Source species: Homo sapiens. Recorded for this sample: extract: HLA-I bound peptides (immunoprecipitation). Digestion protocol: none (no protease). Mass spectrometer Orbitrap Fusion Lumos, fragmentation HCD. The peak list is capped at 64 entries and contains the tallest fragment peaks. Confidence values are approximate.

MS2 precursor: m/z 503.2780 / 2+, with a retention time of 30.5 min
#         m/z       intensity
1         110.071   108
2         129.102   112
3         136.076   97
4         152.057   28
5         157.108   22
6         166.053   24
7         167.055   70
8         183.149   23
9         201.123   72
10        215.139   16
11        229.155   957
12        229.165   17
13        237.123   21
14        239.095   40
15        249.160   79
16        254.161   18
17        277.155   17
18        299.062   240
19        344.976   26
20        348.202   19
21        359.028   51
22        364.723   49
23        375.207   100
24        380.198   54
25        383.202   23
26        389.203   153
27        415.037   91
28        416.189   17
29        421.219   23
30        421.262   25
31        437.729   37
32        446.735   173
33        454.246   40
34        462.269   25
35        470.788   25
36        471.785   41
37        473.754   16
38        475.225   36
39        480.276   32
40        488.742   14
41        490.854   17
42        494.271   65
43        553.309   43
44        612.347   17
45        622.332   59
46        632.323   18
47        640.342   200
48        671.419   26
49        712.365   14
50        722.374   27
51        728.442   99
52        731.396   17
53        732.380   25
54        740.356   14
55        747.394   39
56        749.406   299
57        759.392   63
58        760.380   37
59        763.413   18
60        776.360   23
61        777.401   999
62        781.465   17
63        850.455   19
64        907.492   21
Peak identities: 777.401 (b7); 229.155 (y2); 749.406 (a7); 640.342 (b6); 389.203 (b7^2); 110.071 (imm H); 494.271 (prec-H2O^2); 759.392 (b7-H2O); 622.332 (b6-H2O); 380.198 (b7-H2O^2); 553.309 (b5); 437.729 (b8^2); 760.380 (b7-NH3); 421.219 (internal VSHP); 383.202 (b3); 348.202 (y3-H2O); 254.161 (b2); 612.347 (a6); 277.155 (b5^2)
Rank 1: RPEAVSHPL
Conf.: 99%
Chemical formula: C44H72N14O13; Theoretical neutral mass: 1004.5403 Da; Explained intensity: 61%; Bond coverage: 6 of 8; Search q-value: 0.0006; From protein: 55 kDa erythrocyte membrane protein (MPP1, Q00013); Residues: 32-40; Precursor neutral mass: 1004.541 Da